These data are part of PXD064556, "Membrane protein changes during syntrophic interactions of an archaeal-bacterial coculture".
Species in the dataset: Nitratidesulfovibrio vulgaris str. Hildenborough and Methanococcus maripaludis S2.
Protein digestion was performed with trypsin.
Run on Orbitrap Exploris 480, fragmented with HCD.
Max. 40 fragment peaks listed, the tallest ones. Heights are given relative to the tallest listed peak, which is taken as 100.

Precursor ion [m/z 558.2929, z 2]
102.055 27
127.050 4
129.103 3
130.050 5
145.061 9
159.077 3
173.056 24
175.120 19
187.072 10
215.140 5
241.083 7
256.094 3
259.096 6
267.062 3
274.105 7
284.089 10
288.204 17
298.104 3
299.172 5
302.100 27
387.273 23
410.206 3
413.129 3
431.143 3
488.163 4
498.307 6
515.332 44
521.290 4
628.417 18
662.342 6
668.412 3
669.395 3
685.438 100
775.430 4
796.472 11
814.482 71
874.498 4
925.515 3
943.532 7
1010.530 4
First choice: DGEEGLQVIR (very strong, 99%)
Precursor mass error: +8.4 ppm | Share of listed intensity explained: 90% | Taxon: Nitratidesulfovibrio vulgaris
Annotated peaks:
102.055 27 imm. E
127.050 4 none
129.103 3 none
130.050 5 none
145.061 9 a2
159.077 3 GE-CO internal
173.056 24 b2
175.120 19 y1
187.072 10 GE internal
215.140 5 none
241.083 7 EE-H2O internal
256.094 3 none
259.096 6 EE internal
267.062 3 none
274.105 7 a3
284.089 10 b3-H2O
288.204 17 y2
298.104 3 none
299.172 5 GLQ internal
302.100 27 b3
387.273 23 y3
410.206 3 none
413.129 3 b4-H2O
431.143 3 b4
488.163 4 b5
498.307 6 y4-NH3
515.332 44 y4
521.290 4 none
628.417 18 y5
662.342 6 none
668.412 3 y6-NH3
669.395 3 none
685.438 100 y6
775.430 4 none
796.472 11 y7-H2O
814.482 71 y7
874.498 4 none
925.515 3 y8-H2O
943.532 7 y8
1010.530 4 none